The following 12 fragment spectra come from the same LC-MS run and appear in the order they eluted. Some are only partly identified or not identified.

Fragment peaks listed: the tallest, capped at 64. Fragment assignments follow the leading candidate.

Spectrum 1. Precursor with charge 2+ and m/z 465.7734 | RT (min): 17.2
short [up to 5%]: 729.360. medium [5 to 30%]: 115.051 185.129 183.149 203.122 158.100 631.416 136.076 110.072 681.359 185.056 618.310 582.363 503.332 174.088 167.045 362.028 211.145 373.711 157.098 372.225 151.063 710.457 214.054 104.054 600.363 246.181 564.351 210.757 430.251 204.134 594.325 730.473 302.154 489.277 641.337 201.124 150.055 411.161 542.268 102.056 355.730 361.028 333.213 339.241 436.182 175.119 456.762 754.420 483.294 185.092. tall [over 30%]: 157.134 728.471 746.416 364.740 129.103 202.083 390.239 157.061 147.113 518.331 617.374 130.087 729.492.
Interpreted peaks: 147.113 is y1 +K; 246.181 is y2 +V; 333.213 is y3 +S; 390.239 is y4 +G; 518.331 is y5 +K; 631.416 is y6 +L; 728.471 is y7 +P; 364.740 is y7²⁺; 202.083 is b2 +SN; 129.103 is y1-H2O; 130.087 is y1-NH3; 372.225 is y4-H2O; 710.457 is y7-H2O; 355.730 is y7-H2O²⁺; 185.056 is b2-NH3; 174.088 is a2; 456.762 is precursor-NH3²⁺; 339.241 is internal PLK; 483.294 is internal PLKGS; 582.363 is internal PLKGSV
Assignment: SNPLKGSVK via the M+1 peak
P(correct): 0.99
Modified residues: none
Elemental formula: C40H72N12O13
Intensity explained: 42%

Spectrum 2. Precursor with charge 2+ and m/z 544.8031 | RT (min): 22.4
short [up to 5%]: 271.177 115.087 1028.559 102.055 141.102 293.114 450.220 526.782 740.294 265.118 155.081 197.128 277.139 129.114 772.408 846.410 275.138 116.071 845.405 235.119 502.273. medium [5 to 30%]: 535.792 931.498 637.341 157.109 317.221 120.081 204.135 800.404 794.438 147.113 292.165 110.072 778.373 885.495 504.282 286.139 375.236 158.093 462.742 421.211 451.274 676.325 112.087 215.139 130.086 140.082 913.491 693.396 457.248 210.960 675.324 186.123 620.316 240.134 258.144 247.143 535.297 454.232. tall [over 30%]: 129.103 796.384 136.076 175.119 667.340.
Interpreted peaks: 175.119 is y1 +R; 693.396 is y5; 794.438 is y6 +T; 931.498 is y7 +H; 637.341 is b5; 800.404 is b6 +Y; 913.491 is b7 +L; 457.248 is b7²⁺; 157.109 is y1-H2O; 158.093 is y1-NH3; 271.177 is y2-NH3; 277.139 is b2-NH3; 620.316 is b5-NH3; 129.114 is a1; 772.408 is a6; 885.495 is a7; 535.297 is precursor-H2O²⁺; 535.792 is precursor-NH3²⁺; 102.055 is immonium E; 110.072 is immonium H; 112.087 is immonium R-NH3; 136.076 is immonium Y
Assignment: RHTLEYLR via the M+1 peak
P(correct): 0.99
Modified residues: none
Elemental formula: C48H78N16O13
Intensity explained: 38%

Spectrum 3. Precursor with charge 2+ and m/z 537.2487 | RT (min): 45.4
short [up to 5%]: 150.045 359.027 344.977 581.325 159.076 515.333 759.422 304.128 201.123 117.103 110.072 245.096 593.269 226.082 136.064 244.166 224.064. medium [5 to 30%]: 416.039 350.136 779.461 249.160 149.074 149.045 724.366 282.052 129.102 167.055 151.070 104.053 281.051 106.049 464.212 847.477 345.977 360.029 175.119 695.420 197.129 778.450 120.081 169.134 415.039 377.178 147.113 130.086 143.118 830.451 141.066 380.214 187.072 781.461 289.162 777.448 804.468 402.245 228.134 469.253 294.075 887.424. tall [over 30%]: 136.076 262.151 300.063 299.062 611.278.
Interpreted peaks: 175.119 is y1 +R; 262.151 is y2 +S; 377.178 is y3 +N[Deamidated]; 464.212 is y4 +S; 611.278 is y5 +F; 724.366 is y6 +I; 887.424 is y7 +Y; 187.072 is b2 +AD; 350.136 is b3 +Y; 593.269 is y5-H2O; 159.076 is a2; 120.081 is immonium F; 136.076 is immonium Y
Assignment: ADYIFSN[Deamidated]SR
P(correct): 0.99
Modified residues: deamidation on N7
Elemental formula: C47H68N12O17
Precursor mass error: +0.3 ppm
Intensity explained: 38%

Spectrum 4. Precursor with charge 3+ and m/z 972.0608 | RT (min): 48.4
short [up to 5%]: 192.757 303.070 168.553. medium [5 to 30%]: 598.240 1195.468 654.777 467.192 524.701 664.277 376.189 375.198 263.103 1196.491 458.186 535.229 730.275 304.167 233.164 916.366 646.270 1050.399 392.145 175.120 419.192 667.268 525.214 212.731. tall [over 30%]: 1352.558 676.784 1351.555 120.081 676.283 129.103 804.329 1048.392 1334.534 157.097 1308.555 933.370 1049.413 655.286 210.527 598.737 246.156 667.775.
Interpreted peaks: 376.189 is y3 +NDK; 646.270 is y11²⁺; 804.329 is b7; 933.370 is b8 +E; 467.192 is b8²⁺; 129.103 is y1-H2O; 916.366 is b8-NH3; 458.186 is b8-H2O²⁺
Assignment: ENSTDKEENSDGNDSQKDSNNDNNDK via the M+1 peak
P(correct): 0.35
Alternatives: ENSTDKEEN[Deamidated]SDGNDSQKDSNNDNNDK [0.15]; another sequence or form [0.50]
The 1 Da shift has two readings: isotope or deamidation.

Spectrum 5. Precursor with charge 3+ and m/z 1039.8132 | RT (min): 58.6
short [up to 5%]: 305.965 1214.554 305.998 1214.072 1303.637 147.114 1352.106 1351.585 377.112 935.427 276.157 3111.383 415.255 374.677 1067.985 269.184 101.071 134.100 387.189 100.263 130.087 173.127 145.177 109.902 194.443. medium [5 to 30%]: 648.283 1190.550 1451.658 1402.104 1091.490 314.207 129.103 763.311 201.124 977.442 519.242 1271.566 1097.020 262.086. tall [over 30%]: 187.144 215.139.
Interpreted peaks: 147.114 is y1 +K; 276.157 is y2 +E; 519.242 is y4 +NE; 648.283 is y5 +E; 763.311 is y6 +D; 977.442 is y8 +TL; 1091.490 is y9 +N; 1190.550 is y10 +V; 1303.637 is y11 +I; 1271.566 is y22²⁺; 1351.585 is y23²⁺ +C[Carbamidomethyl]; 1402.104 is y24²⁺ +T; 1451.658 is y25²⁺ +V; 215.139 is b2 +TL; 314.207 is b3 +V; 415.255 is b4 +T; 129.103 is y1-H2O; 130.087 is y1-NH3; 387.189 is y3-H2O; 187.144 is a2; 173.127 is internal VT-CO; 201.124 is internal VT; 262.086 is internal TC[Carbamidomethyl]; 377.112 is internal TC[Carbamidomethyl]D
Assignment: TLVTC[Carbamidomethyl]DSFGSHYSN[Deamidated]DKIVNTLDENEEK via the M+1 peak
P(correct): 0.90
Modified residues: carbamidomethylation on C5 and deamidation on N14
Elemental formula: C131H202N34O52S
Intensity explained: 85%

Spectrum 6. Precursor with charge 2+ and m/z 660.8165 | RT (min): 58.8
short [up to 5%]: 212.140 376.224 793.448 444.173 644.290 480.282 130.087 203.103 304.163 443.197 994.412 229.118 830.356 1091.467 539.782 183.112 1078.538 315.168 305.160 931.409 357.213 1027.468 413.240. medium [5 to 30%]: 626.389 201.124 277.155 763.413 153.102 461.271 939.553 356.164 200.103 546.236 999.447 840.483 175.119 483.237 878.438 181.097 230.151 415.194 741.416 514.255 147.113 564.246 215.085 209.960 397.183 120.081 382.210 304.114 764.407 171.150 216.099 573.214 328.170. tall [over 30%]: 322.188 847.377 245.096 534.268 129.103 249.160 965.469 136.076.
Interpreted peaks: 175.119 is y1 +R; 322.188 is y2 +F; 534.268 is y4 +PD; 763.413 is y6 +TK; 382.210 is y6²⁺; 878.438 is y7 +D; 965.469 is y8 +S; 483.237 is y8²⁺; 539.782 is y9²⁺ +I; 356.164 is b3 +C[Pyro-carbamidomethyl]VI; 443.197 is b4 +S; 999.447 is b9; 305.160 is y2-NH3; 215.085 is a2; 328.170 is a3; 304.114 is internal SDT; 120.081 is immonium F
Assignment: C[Pyro-carbamidomethyl]VISDTKPDFR
P(correct): 0.75
Alternatives: another sequence or form [0.25]

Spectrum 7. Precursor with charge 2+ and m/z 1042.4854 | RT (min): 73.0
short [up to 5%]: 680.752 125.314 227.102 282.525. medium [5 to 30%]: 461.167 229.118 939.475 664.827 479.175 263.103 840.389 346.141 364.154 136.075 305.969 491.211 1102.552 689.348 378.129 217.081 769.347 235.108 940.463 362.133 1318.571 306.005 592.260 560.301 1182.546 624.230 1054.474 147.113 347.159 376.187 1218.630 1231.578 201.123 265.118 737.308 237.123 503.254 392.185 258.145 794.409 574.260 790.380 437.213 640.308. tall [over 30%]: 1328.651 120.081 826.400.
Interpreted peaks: 147.113 is y1 +K; 560.301 is y5; 689.348 is y6 +E; 826.400 is y7 +H; 939.475 is y8 +I; 1102.552 is y9 +Y; 1231.578 is y10 +E; 1328.651 is y11 +P; 664.827 is y11²⁺; 229.118 is b2 +ID; 376.187 is b3 +F; 491.211 is b4 +D; 592.260 is b5 +T; 258.145 is y2-H2O; 574.260 is b5-H2O; 737.308 is b6-H2O; 201.123 is a2; 217.081 is internal DT; 227.102 is internal PE; 235.108 is internal DF-CO; 237.123 is internal TY-CO; 263.103 is internal DF; 265.118 is internal TY; 378.129 is internal DFD; 437.213 is internal HEAV; 479.175 is internal DFDT; 640.308 is internal PEYIH; 769.347 is internal PEYIHE; 120.081 is immonium F; 136.075 is immonium Y
Assignment: IDFDTYPEYIHEAVNEK via the M+1 peak
P(correct): 0.99
Modified residues: none
Elemental formula: C95H135N21O32
Intensity explained: 69%

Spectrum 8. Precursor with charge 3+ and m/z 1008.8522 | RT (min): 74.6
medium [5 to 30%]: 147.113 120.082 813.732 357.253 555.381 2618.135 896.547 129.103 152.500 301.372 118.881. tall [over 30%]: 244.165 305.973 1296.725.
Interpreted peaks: 147.113 is y1 +K; 244.165 is y2 +P; 357.253 is y3 +L; 555.381 is y5 +VV; 896.547 is y8 +NQV; 1296.725 is y13; 129.103 is y1-H2O
Assignment: DGGSQSLADADVRADAVVTGGNANQVVVLPK via the M+1 peak
P(correct): 0.60
Alternatives: another sequence or form [0.40]

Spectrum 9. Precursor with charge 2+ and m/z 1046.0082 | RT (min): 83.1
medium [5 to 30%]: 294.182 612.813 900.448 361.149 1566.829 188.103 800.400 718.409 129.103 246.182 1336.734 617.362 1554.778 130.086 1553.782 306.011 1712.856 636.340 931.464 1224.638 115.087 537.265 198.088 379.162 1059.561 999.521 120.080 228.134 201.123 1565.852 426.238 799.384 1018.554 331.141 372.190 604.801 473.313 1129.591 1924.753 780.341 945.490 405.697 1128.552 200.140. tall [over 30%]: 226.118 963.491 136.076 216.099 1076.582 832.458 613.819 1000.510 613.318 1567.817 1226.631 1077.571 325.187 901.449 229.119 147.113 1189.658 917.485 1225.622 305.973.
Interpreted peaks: 147.113 is y1 +K; 246.182 is y2 +V; 473.313 is y4 +NI; 617.362 is y6 +GS; 718.409 is y7 +T; 832.458 is y8 +N; 963.491 is y9 +M; 1076.582 is y10 +L; 1189.658 is y11 +L; 1336.734 is y12 +F; 1553.782 is y14 +GC[Carbamidomethyl]; 216.099 is b2 +NT; 379.162 is b3 +Y; 129.103 is y1-H2O; 130.086 is y1-NH3; 945.490 is y9-H2O; 1059.561 is y10-NH3; 198.088 is b2-H2O; 361.149 is b3-H2O; 188.103 is a2; 372.190 is internal GSNI; 120.080 is immonium F; 136.076 is immonium Y; 1554.778 is y14 iso1
Assignment: NTYGTGC[Carbamidomethyl]FLLMNTGSNIVK via the M+1 peak
P(correct): 0.99
Modified residues: carbamidomethylation on C7
Elemental formula: C90H144N24O29S2
Intensity explained: 42%

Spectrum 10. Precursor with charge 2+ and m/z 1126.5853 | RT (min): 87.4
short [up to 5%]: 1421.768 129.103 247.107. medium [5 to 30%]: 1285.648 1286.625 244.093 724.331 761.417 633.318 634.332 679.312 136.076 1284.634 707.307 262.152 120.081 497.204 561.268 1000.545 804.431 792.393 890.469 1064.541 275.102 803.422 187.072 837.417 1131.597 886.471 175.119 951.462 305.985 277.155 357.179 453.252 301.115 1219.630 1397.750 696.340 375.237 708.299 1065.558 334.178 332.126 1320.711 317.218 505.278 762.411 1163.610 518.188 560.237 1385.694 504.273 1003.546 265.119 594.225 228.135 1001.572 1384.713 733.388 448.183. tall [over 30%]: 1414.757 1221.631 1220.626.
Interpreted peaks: 317.218 is y3 +GIK; 761.417 is y8; 890.469 is y9 +E; 1003.546 is y10 +L; 1131.597 is y11 +Q; 1414.757 is y14 +PSV; 277.155 is b2 +IY; 334.178 is b3 +G; 724.331 is b6 +FEN; 837.417 is b7 +I; 129.103 is y1-H2O; 707.307 is b6-NH3; 696.340 is a6; 301.115 is internal EGN; 357.179 is internal ENI; 448.183 is internal GFEN; 497.204 is internal YGFE; 120.081 is immonium F; 136.076 is immonium Y
Assignment: IYGFENIPSVQLEGNTTAGIK via the M+1 peak
P(correct): 0.90
Modified residues: none
Elemental formula: C101H159N25O33
Intensity explained: 35%

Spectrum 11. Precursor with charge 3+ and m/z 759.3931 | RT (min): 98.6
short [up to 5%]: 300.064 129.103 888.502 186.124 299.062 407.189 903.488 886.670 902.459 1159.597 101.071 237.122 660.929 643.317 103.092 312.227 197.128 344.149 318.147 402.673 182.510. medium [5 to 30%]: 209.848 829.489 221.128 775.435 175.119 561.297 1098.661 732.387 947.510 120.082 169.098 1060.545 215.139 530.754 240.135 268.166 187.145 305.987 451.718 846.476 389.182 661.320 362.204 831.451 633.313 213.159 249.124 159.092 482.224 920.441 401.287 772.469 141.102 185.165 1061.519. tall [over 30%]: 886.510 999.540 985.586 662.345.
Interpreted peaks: 362.204 is y3 +NTK; 561.297 is y5 +AQ; 662.345 is y6 +T; 775.435 is y7 +I; 846.476 is y8 +A; 947.510 is y9 +T; 249.124 is b2 +TF; 407.189 is b4 +SA; 129.103 is y1-H2O; 237.122 is y4-NH3²⁺; 318.147 is b3-H2O; 389.182 is b4-H2O; 221.128 is a2; 101.071 is immonium Q; 120.082 is immonium F
Assignment: TFSAIGTYGMSVITAITAQNTK via the M+1 peak
P(correct): 0.90
Modified residues: none
Elemental formula: C100H163N25O33S
Intensity explained: 24%

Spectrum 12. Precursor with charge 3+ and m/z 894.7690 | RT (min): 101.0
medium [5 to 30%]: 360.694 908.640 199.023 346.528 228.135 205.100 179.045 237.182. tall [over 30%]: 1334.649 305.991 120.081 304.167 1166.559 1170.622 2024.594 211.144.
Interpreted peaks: 1166.559 is y10; 1334.649 is y12 +PA; 205.100 is b2 +GF; 304.167 is b3 +V; 211.144 is internal IP; 120.081 is immonium F
Assignment: GFVAPSGMDLVC[Carbamidomethyl]IPAFTDIEIEGDK via the M+1 peak
P(correct): 0.60
Alternatives: another sequence or form [0.40]

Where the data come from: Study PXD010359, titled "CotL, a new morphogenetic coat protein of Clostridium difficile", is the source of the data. Origin (species): Clostridioides difficile 630. Sample details: strain: 630; material: spores; extract: total spore proteins, urea 8 M. Proteins were subjected to digestion with trypsin. Measured on Q Exactive HF (HCD).